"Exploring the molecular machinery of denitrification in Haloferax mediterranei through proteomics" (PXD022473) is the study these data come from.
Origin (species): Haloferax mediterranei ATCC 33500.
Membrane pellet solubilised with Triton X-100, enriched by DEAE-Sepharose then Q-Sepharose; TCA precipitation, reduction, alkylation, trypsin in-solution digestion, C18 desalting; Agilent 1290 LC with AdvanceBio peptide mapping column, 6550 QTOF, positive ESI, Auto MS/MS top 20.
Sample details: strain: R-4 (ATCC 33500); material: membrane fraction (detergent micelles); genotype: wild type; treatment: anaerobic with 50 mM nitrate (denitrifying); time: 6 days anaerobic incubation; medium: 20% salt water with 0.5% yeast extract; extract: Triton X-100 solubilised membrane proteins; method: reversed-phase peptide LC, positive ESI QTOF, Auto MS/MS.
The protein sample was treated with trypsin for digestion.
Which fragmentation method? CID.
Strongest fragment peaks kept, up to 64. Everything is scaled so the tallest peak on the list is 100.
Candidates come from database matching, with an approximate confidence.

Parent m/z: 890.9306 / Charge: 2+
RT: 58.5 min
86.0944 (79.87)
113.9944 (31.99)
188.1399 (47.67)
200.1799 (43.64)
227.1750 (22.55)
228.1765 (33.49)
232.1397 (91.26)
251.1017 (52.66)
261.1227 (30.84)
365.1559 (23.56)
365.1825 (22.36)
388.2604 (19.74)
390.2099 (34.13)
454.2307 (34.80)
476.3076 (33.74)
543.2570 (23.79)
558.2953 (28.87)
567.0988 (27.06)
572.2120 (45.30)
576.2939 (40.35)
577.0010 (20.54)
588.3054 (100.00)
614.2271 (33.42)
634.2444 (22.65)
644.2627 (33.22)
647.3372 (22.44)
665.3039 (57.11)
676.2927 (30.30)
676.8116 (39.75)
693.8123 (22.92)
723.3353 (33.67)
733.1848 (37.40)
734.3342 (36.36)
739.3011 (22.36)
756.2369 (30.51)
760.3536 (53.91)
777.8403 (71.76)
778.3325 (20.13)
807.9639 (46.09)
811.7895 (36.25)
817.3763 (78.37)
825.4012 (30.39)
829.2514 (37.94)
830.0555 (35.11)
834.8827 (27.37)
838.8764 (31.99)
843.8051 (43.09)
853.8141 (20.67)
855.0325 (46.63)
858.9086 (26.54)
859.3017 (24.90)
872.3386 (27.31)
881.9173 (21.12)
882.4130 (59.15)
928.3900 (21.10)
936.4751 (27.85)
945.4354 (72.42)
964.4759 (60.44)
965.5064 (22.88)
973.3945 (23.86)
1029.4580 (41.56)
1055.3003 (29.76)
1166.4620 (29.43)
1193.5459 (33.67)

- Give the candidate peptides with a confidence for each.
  {"IISDFM[Oxidation]IQGGDPTGTGR": "confident"}

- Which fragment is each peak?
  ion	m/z
L/I immonium	86.09
b2+	227.18
y2+	232.14
y4+	390.21
b5-H2O+	558.30
b5+	576.29
y6+	588.31
y13++	676.81
b6+	723.34
y14++	734.33
y8+	760.35
y15++	777.84
y9+	817.38
precursor-H2O++	881.92
precursor-NH3++	882.41
y10+	945.44
b8+	964.48
b11+	1193.55

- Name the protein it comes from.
  peptidylprolyl isomerase (ppiB, I3R6V1), residues 65 to 81.

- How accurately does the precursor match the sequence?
  Calculated m/z 890.9304 implies an error of +0.3 ppm.